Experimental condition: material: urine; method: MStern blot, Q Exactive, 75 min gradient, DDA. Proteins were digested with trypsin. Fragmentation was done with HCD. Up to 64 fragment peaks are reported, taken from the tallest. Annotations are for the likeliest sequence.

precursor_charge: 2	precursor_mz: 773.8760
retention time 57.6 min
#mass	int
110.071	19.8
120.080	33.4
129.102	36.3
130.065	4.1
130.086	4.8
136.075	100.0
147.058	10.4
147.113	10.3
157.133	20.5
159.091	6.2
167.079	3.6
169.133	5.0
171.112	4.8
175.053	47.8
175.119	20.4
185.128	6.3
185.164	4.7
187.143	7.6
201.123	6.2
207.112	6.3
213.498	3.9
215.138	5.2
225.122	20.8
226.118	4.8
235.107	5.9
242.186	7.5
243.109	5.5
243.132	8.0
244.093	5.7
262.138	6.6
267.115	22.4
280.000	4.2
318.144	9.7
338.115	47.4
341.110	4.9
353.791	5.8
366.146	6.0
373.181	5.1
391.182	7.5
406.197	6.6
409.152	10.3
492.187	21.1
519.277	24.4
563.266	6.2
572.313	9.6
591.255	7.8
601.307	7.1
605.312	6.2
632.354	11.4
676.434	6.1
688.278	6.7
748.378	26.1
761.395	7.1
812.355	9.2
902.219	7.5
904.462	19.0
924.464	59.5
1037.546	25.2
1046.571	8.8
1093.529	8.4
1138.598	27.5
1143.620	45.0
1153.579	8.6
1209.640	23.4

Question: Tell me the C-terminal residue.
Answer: That is lysine (K).

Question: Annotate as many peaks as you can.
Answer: 147.11 y1+ +K, 262.14 y2+ +D, 391.18 y3+ +E, 519.28 y4+ +K, 632.35 y5+ +L, 761.40 y6+ +E, 924.46 y7+ +Y, 1037.55 y8+ +I, 1138.60 y9+ +T, 1209.64 y10+ +A, 605.31 y10++, 175.05 b1+ +[Carbamyl]-M, 338.12 b2+ +Y, 409.15 b3+ +A, 129.10 y1-H2O+, 130.09 y1-NH3+, 492.19 b4-H2O+, 147.06 a1+, 187.14 internal TI-CO, 207.11 internal YA-CO, 215.14 internal TI, 225.12 internal EL-H2O, 235.11 internal YA, 242.19 internal LK, 243.13 internal EL, 406.20 internal IYE, 136.08 imm. Y

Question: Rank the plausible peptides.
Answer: [Carbamyl]-MYATIYELKEDK
Chance of being right: 99%

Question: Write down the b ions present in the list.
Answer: b1, b2 and b3.